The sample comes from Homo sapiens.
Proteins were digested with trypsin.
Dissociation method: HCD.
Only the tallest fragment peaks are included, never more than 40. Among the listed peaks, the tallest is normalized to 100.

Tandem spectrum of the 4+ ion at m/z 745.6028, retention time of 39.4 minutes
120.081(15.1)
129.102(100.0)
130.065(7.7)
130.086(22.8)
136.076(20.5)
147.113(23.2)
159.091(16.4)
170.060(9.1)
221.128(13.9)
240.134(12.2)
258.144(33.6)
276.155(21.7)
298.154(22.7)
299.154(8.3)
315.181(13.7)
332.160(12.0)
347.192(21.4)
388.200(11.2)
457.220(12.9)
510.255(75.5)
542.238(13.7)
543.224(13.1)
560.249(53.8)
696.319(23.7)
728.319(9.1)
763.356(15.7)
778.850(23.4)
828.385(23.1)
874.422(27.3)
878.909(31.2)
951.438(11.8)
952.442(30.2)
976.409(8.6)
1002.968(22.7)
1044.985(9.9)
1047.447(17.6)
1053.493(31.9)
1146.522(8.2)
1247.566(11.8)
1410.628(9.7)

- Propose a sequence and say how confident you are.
  KGMAGDWKTTFTVAQNERFDADYAEK
How sure: 0.99

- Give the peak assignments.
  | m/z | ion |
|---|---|
| 147.113 | y1 |
| 276.155 | y2 |
| 347.192 | y3 |
| 510.255 | y4 |
| 696.319 | y6 |
| 778.850 | y13++ |
| 828.385 | y14++ |
| 878.909 | y15++ |
| 952.442 | y16++ |
| 1002.968 | y17++ |
| 1053.493 | y18++ |
| 388.200 | b4 |
| 560.249 | b6 |
| 874.422 | b8 |
| 129.102 | y1-H2O |
| 130.086 | y1-NH3 |
| 258.144 | y2-H2O |
| 1044.985 | y18-NH3++ |
| 299.154 | b3-H2O |
| 542.238 | b6-H2O |
| 543.224 | b6-NH3 |
| 728.319 | b7-H2O |
| 315.181 | int(WK) |
| 120.081 | F immonium |
| 136.076 | Y immonium |
| 159.091 | W immonium |